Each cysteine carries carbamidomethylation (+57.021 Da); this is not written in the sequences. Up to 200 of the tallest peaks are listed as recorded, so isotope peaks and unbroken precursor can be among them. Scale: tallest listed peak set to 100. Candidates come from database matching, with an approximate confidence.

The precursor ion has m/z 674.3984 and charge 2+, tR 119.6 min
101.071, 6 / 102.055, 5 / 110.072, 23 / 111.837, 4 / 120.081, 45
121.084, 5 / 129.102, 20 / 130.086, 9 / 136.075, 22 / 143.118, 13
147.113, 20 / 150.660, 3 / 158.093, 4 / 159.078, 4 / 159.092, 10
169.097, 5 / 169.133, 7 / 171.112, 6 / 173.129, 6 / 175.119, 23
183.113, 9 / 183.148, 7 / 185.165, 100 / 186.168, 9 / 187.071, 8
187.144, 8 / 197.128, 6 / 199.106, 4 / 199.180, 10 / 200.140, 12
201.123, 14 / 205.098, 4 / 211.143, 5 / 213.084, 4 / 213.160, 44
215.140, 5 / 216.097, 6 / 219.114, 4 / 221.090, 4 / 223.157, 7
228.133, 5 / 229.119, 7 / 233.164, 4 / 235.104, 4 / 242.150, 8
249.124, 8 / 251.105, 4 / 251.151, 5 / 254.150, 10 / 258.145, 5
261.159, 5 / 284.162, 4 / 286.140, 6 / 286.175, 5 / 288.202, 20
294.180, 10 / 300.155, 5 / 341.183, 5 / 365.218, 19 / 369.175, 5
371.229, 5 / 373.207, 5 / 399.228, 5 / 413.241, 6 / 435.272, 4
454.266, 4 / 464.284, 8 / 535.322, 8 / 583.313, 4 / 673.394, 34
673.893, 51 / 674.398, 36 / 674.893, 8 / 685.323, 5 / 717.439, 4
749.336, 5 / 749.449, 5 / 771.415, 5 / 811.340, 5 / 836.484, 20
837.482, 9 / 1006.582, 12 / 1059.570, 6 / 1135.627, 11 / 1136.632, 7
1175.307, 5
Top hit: LVEGISTLAVAFK, 99%
PTMs: none; Mass error: +1.0 ppm; Bond coverage: 10 of 12; Order not shown by the fragments: L1-V2, T7-L8
Marked peaks: immonium E (102.06) | immonium F (120.08) | immonium F iso1 (121.08) | y1-H2O (129.10) | y1-NH3 (130.09) | int(GI-CO) (143.12) | y1 (147.11) | int(GI) (171.11) | int(IS-CO) (173.13) | int(IS-H2O) (183.11) | a2 (185.17) | a2 iso1 (186.17) | int(EG) (187.07) | int(TL-CO) (187.14) | int(TL-H2O) (197.13) | int(IS) (201.12) | b2 (213.16) | int(TL) (215.14) | int(VE) (229.12) | int(AVA) (242.15) | int(GIS) (258.15) | int(VEG) (286.14) | int(TLA) (286.18) | y2 (294.18) | int(EGI) (300.16) | y3 (365.22) | a4 (371.23) | int(STLA) (373.21) | b4 (399.23) | y4 (464.28) | y5 (535.32) | p^2 (674.40) | y7 (749.45) | y8 (836.48) | y8 iso1 (837.48) | y10 (1006.58) | y11 (1135.63) | y11 iso1 (1136.63)

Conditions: Protease for the digest: trypsin. The spectra come from Q Exactive, and fragmentation was by HCD.